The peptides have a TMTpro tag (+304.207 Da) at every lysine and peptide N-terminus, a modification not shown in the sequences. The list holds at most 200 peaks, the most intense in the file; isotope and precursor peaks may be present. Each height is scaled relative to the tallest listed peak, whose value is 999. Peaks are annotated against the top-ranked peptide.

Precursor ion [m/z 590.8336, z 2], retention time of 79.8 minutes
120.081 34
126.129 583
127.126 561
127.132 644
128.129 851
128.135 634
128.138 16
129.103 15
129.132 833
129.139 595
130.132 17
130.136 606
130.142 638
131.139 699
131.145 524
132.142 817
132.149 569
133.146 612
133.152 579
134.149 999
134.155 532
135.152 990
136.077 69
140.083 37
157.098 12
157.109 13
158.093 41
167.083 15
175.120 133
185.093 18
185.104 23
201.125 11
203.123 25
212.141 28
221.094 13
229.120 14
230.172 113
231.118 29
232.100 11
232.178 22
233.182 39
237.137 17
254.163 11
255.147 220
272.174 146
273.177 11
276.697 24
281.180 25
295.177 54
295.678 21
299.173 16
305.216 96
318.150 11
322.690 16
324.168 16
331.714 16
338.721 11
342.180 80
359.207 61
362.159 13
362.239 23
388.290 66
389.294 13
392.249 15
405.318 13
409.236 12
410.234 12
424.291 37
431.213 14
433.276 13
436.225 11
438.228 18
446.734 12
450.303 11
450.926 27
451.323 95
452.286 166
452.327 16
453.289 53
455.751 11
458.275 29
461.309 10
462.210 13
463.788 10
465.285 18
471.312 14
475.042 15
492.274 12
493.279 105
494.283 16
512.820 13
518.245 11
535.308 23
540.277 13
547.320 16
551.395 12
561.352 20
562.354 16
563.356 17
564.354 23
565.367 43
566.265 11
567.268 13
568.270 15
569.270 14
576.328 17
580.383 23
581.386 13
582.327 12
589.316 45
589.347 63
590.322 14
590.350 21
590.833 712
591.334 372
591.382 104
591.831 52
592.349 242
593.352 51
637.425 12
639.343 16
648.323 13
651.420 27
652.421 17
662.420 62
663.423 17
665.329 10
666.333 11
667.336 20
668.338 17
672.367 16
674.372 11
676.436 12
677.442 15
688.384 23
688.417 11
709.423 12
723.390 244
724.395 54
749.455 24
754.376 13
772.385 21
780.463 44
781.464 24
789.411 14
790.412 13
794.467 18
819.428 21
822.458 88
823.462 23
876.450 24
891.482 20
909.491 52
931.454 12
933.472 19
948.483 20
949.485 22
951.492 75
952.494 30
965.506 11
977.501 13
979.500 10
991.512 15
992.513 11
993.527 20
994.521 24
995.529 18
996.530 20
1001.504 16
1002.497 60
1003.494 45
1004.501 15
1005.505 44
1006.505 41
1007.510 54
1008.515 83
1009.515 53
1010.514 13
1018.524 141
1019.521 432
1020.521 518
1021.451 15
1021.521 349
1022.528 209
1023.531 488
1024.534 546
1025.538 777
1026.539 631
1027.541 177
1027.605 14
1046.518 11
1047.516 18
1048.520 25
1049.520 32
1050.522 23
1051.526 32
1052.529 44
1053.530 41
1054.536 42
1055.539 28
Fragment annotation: y(1) +R 175.120, y(2) +P 272.174, y(3) +S 359.207, y(4) +V 458.275, y(6) +VM 688.384, y(7) +M 819.428, b(1) +G 362.239, b(2) +M 493.279, b(4) +VM 723.390, b(5) +V 822.458, b(6) +S 909.491, y(1)-H2O 157.109, y(1)-NH3 158.093, y(2)-H2O 254.163, y(2)-NH3 255.147, y(3)-NH3 342.180, b(6)-H2O 891.482, a(2) 465.285, a(3) 564.354, a(5) 794.467, p²⁺ 590.833, cleaved tag 305.216, reporter ion 126.129, reporter ion 127.126, reporter ion 127.132, reporter ion 128.129, reporter ion 128.135, reporter ion 128.138, reporter ion 129.132, reporter ion 129.139, reporter ion 130.132, reporter ion 130.136, reporter ion 130.142, reporter ion 131.139, reporter ion 131.145, reporter ion 132.142, reporter ion 132.149, reporter ion 133.146, reporter ion 133.152, reporter ion 134.149, reporter ion 134.155, reporter ion 135.152, y(2) isotope 273.177, b(2) isotope 494.283, p²⁺ isotope 591.334, p²⁺ 2nd isotope 591.831, b(4) isotope 724.395, b(5) isotope 823.462
Interpretation: GMVMVSPR
Certainty: 99%
Calculated mass: 1179.6429 Da; Precursor mass error: +8.3 ppm; Intensity explained: 65%; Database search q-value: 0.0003; Protein match: GTP-binding protein 1 (Gtpbp1, O08582); Protein's organism: Mus musculus; Observed mass: 1179.653 Da; Order taken from the database: V3-M4

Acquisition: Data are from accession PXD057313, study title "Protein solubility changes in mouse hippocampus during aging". The sample originates from Mus musculus. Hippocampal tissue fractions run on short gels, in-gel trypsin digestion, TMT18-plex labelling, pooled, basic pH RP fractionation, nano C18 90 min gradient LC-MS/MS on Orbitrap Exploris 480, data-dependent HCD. Sample details: run type: fraction series; material: hippocampus; fraction: 1. Proteolysis was carried out with trypsin. Instrument = Orbitrap Exploris 480; fragmentation = HCD.